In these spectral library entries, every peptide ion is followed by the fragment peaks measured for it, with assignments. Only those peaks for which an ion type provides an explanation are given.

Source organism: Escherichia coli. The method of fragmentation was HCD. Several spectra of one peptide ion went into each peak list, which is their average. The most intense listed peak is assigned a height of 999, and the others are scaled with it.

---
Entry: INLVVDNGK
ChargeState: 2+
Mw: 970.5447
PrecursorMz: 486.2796
productMz: [129.102, 130.086, 147.113, 186.124, 200.139, 204.134, 211.107, 228.134, 301.150, 318.177, 327.203, 341.218, 416.177, 433.203, 515.245, 532.272, 614.314, 631.340, 744.423, 841.442, 858.466]
int: [485, 104, 202, 48, 338, 213, 215, 999, 100, 370, 103, 181, 133, 324, 99, 684, 42, 455, 351, 81, 194]
label: ["y1-H2O", "y1-NH3", "y1", "y2-H2O", "a2", "y2", "b2-NH3", "b2", "y3-NH3", "y3", "int(NLV)", "b3", "y4-NH3", "y4", "y5-NH3", "y5", "y6-NH3", "y6", "y7", "y8-NH3", "y8"]
Probability correct: 99%